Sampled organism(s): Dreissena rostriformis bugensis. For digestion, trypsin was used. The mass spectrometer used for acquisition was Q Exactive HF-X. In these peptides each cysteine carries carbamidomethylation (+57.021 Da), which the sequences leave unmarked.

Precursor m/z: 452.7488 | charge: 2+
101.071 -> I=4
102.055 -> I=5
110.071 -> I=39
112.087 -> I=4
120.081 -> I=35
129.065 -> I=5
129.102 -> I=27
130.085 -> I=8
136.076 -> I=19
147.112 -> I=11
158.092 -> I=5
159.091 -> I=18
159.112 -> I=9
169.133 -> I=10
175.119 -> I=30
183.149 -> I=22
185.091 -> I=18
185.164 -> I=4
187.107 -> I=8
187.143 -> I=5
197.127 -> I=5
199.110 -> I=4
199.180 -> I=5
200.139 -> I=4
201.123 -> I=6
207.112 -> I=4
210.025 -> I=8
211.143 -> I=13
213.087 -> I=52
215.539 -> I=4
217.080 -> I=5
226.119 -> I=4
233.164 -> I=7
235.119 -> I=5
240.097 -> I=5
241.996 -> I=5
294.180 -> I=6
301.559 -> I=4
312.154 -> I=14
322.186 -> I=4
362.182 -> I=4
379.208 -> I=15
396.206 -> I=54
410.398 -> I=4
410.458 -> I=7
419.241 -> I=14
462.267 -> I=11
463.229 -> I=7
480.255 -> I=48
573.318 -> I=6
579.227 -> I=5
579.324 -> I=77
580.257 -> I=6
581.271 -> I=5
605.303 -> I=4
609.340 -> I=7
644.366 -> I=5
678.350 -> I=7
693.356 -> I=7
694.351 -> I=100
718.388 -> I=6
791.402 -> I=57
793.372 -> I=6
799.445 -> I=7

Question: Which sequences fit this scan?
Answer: IPDVTGFR (prob. 99%)

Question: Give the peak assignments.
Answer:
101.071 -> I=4 [unassigned]
102.055 -> I=5 [unassigned]
110.071 -> I=39 [unassigned]
112.087 -> I=4 [R-NH3 immonium]
120.081 -> I=35 [F immonium]
129.065 -> I=5 [unassigned]
129.102 -> I=27 [unassigned]
130.085 -> I=8 [unassigned]
136.076 -> I=19 [unassigned]
147.112 -> I=11 [unassigned]
158.092 -> I=5 [y1-NH3+]
159.091 -> I=18 [unassigned]
159.112 -> I=9 [unassigned]
169.133 -> I=10 [unassigned]
175.119 -> I=30 [y1+]
183.149 -> I=22 [a2+]
185.091 -> I=18 [int PD-CO]
185.164 -> I=4 [unassigned]
187.107 -> I=8 [unassigned]
187.143 -> I=5 [unassigned]
197.127 -> I=5 [unassigned]
199.110 -> I=4 [unassigned]
199.180 -> I=5 [unassigned]
200.139 -> I=4 [unassigned]
201.123 -> I=6 [int VT]
207.112 -> I=4 [unassigned]
210.025 -> I=8 [unassigned]
211.143 -> I=13 [b2+]
213.087 -> I=52 [int PD]
215.539 -> I=4 [unassigned]
217.080 -> I=5 [unassigned]
226.119 -> I=4 [unassigned]
233.164 -> I=7 [unassigned]
235.119 -> I=5 [unassigned]
240.097 -> I=5 [unassigned]
241.996 -> I=5 [unassigned]
294.180 -> I=6 [unassigned]
301.559 -> I=4 [unassigned]
312.154 -> I=14 [int PDV]
322.186 -> I=4 [y2+]
362.182 -> I=4 [y3-NH3+]
379.208 -> I=15 [y3+]
396.206 -> I=54 [y7++]
410.398 -> I=4 [unassigned]
410.458 -> I=7 [unassigned]
419.241 -> I=14 [unassigned]
462.267 -> I=11 [unassigned]
463.229 -> I=7 [y4-NH3+]
480.255 -> I=48 [y4+]
573.318 -> I=6 [unassigned]
579.227 -> I=5 [unassigned]
579.324 -> I=77 [y5+]
580.257 -> I=6 [unassigned]
581.271 -> I=5 [unassigned]
605.303 -> I=4 [unassigned]
609.340 -> I=7 [unassigned]
644.366 -> I=5 [unassigned]
678.350 -> I=7 [unassigned]
693.356 -> I=7 [unassigned]
694.351 -> I=100 [y6+]
718.388 -> I=6 [unassigned]
791.402 -> I=57 [y7+]
793.372 -> I=6 [unassigned]
799.445 -> I=7 [unassigned]

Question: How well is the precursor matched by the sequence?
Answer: The m/z should be 452.7480 in theory, so the error is +1.8 ppm.

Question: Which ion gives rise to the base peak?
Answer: What appears at m/z 694.351 is y6+, namely the last 6 residues (DVTGFR), charge 1+.

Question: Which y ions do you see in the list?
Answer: y1, y2, y3, y4, y5, y6 and y7.